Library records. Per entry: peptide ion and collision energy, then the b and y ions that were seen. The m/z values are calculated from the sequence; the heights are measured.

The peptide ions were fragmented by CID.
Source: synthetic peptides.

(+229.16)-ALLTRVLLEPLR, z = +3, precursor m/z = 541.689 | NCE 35
- 175.12 -> 0.070 <y1>
- 301.21 -> 0.020 <b1>
- 370.74 -> 0.010 <y6 2+>
- 385.26 -> 0.360 <y3>
- 392.77 -> 0.160 <b5 2+>
- 414.29 -> 0.030 <b2>
- 420.27 -> 0.020 <y7 2+>
- 442.30 -> 0.040 <b6 2+>
- 498.32 -> 0.060 <y8 2+>
- 514.30 -> 0.070 <y4>
- 527.38 -> 0.170 <b3>
- 555.38 -> 0.130 <b8 2+>
- 605.39 -> 0.080 <y10 2+>
- 619.91 -> 1.000 <b9 2+>
- 627.38 -> 0.100 <y5>
- 628.42 -> 0.050 <b4>
- 661.93 -> 0.050 <y11 2+>
- 668.43 -> 0.240 <b10 2+>
- 724.97 -> 0.260 <b11 2+>
- 740.47 -> 0.080 <y6>
- 839.53 -> 0.100 <y7>
- 1238.80 -> 0.010 <b9>

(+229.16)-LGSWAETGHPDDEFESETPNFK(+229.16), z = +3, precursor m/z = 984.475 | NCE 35
- 343.25 -> 0.030 <b1>
- 376.28 -> 0.080 <y1>
- 400.28 -> 0.010 <b2>
- 487.31 -> 0.030 <b3>
- 523.34 -> 0.080 <y2>
- 584.80 -> 0.150 <b9 2+>
- 637.39 -> 0.050 <y3>
- 673.39 -> 0.070 <b4>
- 690.84 -> 0.170 <b11 2+>
- 734.44 -> 1.000 <y4>
- 744.42 -> 0.090 <b5>
- 748.35 -> 0.350 <b12 2+>
- 812.88 -> 0.370 <b13 2+>
- 835.49 -> 0.400 <y5>
- 873.47 -> 0.240 <b6>
- 886.41 -> 0.250 <b14 2+>
- 892.41 -> 0.190 <y13 2+>
- 950.93 -> 0.570 <b15 2+>
- 960.94 -> 0.040 <y14 2+>
- 964.53 -> 0.100 <y6>
- 974.51 -> 0.050 <b7>
- 994.45 -> 0.060 <b16 2+>
- 1031.54 -> 0.250 <b8>
- 1039.98 -> 0.090 <y16 2+>
- 1051.56 -> 0.340 <y7>
- 1058.97 -> 0.410 <b17 2+>
- 1109.49 -> 0.500 <b18 2+>
- 1168.59 -> 0.540 <b9>
- 1180.60 -> 0.150 <y8>
- 1215.04 -> 0.020 <b20 2+>
- 1233.06 -> 0.020 <y19 2+>
- 1288.57 -> 0.050 <b21 2+>
- 1305.09 -> 0.050 <y21 2+>
- 1327.67 -> 0.120 <y9>
- 1380.67 -> 0.020 <b11>
- 1456.72 -> 0.070 <y10>
- 1495.70 -> 0.020 <b12>
- 1571.74 -> 0.050 <y11>
- 1624.74 -> 0.020 <b13>
- 1686.77 -> 0.010 <y12>
- 1783.82 -> 0.120 <y13>

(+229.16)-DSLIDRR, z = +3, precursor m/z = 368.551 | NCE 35
- 166.11 -> 1.000 <y2 2+>
- 175.12 -> 0.240 <y1>
- 223.63 -> 0.040 <y3 2+>
- 280.17 -> 0.060 <y4 2+>
- 331.22 -> 0.090 <y2>
- 336.71 -> 0.010 <y5 2+>
- 345.20 -> 0.360 <b1>
- 380.23 -> 0.580 <y6 2+>
- 432.23 -> 0.180 <b2>
- 446.25 -> 0.070 <y3>
- 465.27 -> 0.150 <b6 2+>
- 545.31 -> 0.360 <b3>
- 559.33 -> 0.020 <y4>
- 658.40 -> 0.040 <b4>
- 773.42 -> 0.430 <b5>

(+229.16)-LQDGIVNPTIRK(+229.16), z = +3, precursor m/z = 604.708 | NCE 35
- 188.64 -> 0.010 <y1 2+>
- 323.23 -> 0.020 <y3 2+>
- 343.25 -> 0.190 <b1>
- 373.76 -> 0.020 <y4 2+>
- 376.28 -> 0.380 <y1>
- 422.28 -> 0.160 <y5 2+>
- 471.31 -> 0.130 <b2>
- 479.31 -> 0.100 <y6 2+>
- 528.84 -> 0.110 <y7 2+>
- 532.38 -> 0.030 <y2>
- 585.38 -> 0.120 <y8 2+>
- 586.34 -> 0.900 <b3>
- 613.89 -> 1.000 <y9 2+>
- 643.36 -> 0.100 <b4>
- 645.46 -> 0.010 <y3>
- 671.41 -> 0.190 <y10 2+>
- 718.92 -> 0.110 <b11 2+>
- 735.44 -> 0.590 <y11 2+>
- 746.51 -> 0.020 <y4>
- 756.45 -> 0.210 <b5>
- 843.56 -> 0.100 <y5>
- 855.51 -> 0.110 <b6>
- 957.60 -> 0.050 <y6>
- 969.56 -> 0.130 <b7>
- 1056.67 -> 0.030 <y7>
- 1226.78 -> 0.010 <y9>

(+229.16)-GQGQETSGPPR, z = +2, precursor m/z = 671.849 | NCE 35
- 287.19 -> 0.150 <b1>
- 369.22 -> 0.175 <y3>
- 415.25 -> 0.350 <b2>
- 426.25 -> 0.175 <y4>
- 472.27 -> 0.100 <b3>
- 513.28 -> 0.200 <y5>
- 600.33 -> 0.275 <b4>
- 614.33 -> 1.000 <y6>
- 729.37 -> 0.950 <b5>
- 743.37 -> 0.125 <y7>
- 830.42 -> 0.350 <b6>
- 871.43 -> 0.100 <y8>
- 917.45 -> 0.400 <b7>
- 928.45 -> 0.425 <y9>
- 974.47 -> 0.950 <b8>
- 1056.51 -> 0.125 <y10>
- 1071.53 -> 0.075 <b9>
- 1168.58 -> 0.275 <b10>

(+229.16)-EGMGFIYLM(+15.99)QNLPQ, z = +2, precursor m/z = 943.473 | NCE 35
- 357.21 -> 0.037 <y3>
- 359.21 -> 0.024 <b1>
- 547.27 -> 0.037 <b3>
- 599.31 -> 0.037 <y5>
- 604.30 -> 0.012 <b4>
- 746.35 -> 0.085 <y6>
- 751.36 -> 0.073 <b5>
- 859.43 -> 0.061 <y7>
- 864.45 -> 0.268 <b6>
- 1022.50 -> 0.146 <y8>
- 1027.51 -> 0.134 <b7>
- 1135.58 -> 0.037 <y9>
- 1140.60 -> 0.183 <b8>
- 1287.63 -> 0.085 <b9>
- 1339.67 -> 0.024 <y11>
- 1415.69 -> 0.037 <b10>
- 1527.73 -> 0.024 <y13>
- 1529.73 -> 0.061 <b11>
- 1642.82 -> 1.000 <b12>

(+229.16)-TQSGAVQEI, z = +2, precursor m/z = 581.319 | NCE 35
- 261.14 -> 0.156 <y2>
- 331.22 -> 0.022 <b1>
- 389.20 -> 0.422 <y3>
- 459.28 -> 0.200 <b2>
- 488.27 -> 0.178 <y4>
- 546.31 -> 0.089 <b3>
- 559.31 -> 0.467 <y5>
- 603.33 -> 0.044 <b4>
- 616.33 -> 0.044 <y6>
- 674.37 -> 0.311 <b5>
- 703.36 -> 0.089 <y7>
- 773.44 -> 1.000 <b6>
- 831.42 -> 0.022 <y8>
- 901.49 -> 0.622 <b7>
- 1030.54 -> 0.089 <b8>